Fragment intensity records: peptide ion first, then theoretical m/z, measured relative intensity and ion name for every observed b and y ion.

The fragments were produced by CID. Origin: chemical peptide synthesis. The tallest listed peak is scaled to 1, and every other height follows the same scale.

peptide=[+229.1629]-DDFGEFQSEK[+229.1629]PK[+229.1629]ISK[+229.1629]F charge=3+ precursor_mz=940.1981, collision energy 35
345.197 ... 0.435 b1
362.234 ... 0.022 y4^2
460.224 ... 0.609 b2
523.344 ... 0.163 y2
540.863 ... 0.033 y5^2
589.389 ... 0.380 y6^2
607.292 ... 0.120 b3
610.376 ... 0.228 y3
664.314 ... 0.109 b4
723.460 ... 0.174 y4
768.018 ... 0.848 y7^2
793.357 ... 0.674 b5
821.412 ... 0.500 b10^2
832.539 ... 0.250 y8^2
869.938 ... 0.120 b11^2
876.055 ... 0.717 y9^2
940.085 ... 0.022 y10^2
1013.619 ... 0.576 y11^2
1048.567 ... 0.174 b12^2
1068.484 ... 0.250 b7
1078.140 ... 0.120 y12^2
1080.718 ... 0.043 y5
1105.109 ... 0.196 b13^2
1106.651 ... 0.250 y13^2
1148.625 ... 0.087 b14^2
1155.516 ... 0.120 b8
1177.771 ... 0.815 y6
1180.185 ... 1.000 y14^2
1237.699 ... 0.315 y15^2
1284.558 ... 0.326 b9
1535.029 ... 0.152 y7
1641.816 ... 0.163 b10
1664.071 ... 0.022 y8
1751.103 ... 0.033 y9

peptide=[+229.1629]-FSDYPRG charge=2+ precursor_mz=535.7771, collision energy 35
329.193 ... 0.040 y3
377.239 ... 0.030 b1
464.271 ... 0.030 b2
492.257 ... 1.000 y4
498.261 ... 0.090 b6^2
579.298 ... 0.990 b3
694.315 ... 0.030 y6
742.361 ... 0.130 b4

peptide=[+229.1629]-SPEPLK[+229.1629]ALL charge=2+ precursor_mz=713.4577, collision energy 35
316.223 ... 0.020 y3
317.202 ... 0.450 b1
414.255 ... 0.010 b2
442.313 ... 0.070 y6^2
543.298 ... 0.480 b3
555.360 ... 0.060 y8^2
555.850 ... 0.590 b6^2
591.368 ... 0.910 b7^2
640.350 ... 0.020 b4
647.910 ... 1.000 b8^2
673.481 ... 0.120 y4
753.434 ... 0.090 b5
786.565 ... 0.020 y5
883.618 ... 0.670 y6
1012.660 ... 0.040 y7
1109.713 ... 0.930 y8
1110.692 ... 0.400 b6

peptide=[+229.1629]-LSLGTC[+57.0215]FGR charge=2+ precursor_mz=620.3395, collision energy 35
175.119 ... 0.020 y1
232.140 ... 0.030 y2
343.254 ... 0.390 b1
379.209 ... 0.070 y3
430.286 ... 0.370 b2
539.240 ... 0.070 y4
543.370 ... 0.290 b3
600.392 ... 0.250 b4
640.287 ... 0.070 y5
697.309 ... 0.440 y6
701.440 ... 0.250 b5
810.393 ... 0.270 y7
861.470 ... 0.370 b6
897.425 ... 1.000 y8
1008.539 ... 0.190 b7
1065.560 ... 0.230 b8